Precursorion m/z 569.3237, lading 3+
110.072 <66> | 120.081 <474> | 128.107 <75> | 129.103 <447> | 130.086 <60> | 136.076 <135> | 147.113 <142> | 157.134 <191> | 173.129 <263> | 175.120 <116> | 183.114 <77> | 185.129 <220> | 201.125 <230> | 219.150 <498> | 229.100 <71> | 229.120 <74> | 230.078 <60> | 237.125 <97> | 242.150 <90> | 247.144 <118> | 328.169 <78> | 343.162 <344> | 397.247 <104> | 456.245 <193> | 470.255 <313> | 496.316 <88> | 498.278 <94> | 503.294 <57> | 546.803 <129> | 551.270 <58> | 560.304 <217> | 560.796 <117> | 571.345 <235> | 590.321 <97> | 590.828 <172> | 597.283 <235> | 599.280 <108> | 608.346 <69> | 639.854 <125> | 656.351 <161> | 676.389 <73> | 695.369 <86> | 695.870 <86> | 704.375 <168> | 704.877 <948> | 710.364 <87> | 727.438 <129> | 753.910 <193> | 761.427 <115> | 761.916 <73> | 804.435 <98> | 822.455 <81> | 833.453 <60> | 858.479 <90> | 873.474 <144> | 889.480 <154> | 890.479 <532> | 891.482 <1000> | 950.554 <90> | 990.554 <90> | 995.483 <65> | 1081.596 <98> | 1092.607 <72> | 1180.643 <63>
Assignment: ALIPMVMKEDKFKR
Estimated confidence: 99%
Not ruled out: n/a
Formula: C77H132N20O19S2
Precursor mass error: +4.3 ppm
Backbone bonds with an ion: 8 of 13
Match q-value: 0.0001
Assigned peaks:
  120.081 imm(F)
  157.134 a2
  175.120 y1
  185.129 b2
  328.169 int. PMV
  470.255 y11^3+
  498.278 b9-18^2+
  590.828 y9^2+
  656.351 y10^2+
  676.389 y5-17
  695.870 y11-18^2+
  704.877 y11^2+
  761.427 y12^2+
  804.435 y6-18
  822.455 y6
  950.554 y7
  1081.596 y8
  1180.643 y9

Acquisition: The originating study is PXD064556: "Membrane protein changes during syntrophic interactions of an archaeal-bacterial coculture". The study covers Nitratidesulfovibrio vulgaris str. Hildenborough and Methanococcus maripaludis S2. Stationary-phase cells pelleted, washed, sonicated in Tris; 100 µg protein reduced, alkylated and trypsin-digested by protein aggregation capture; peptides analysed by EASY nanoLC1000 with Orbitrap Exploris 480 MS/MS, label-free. Conditions of this sample: treatment: monoculture; material: whole cells; medium: CCMA medium, anaerobic, 37 °C; time: stationary phase. The peptides result from digestion with trypsin. The mass spectrometer used was Orbitrap Exploris 480, with HCD as the fragmentation method.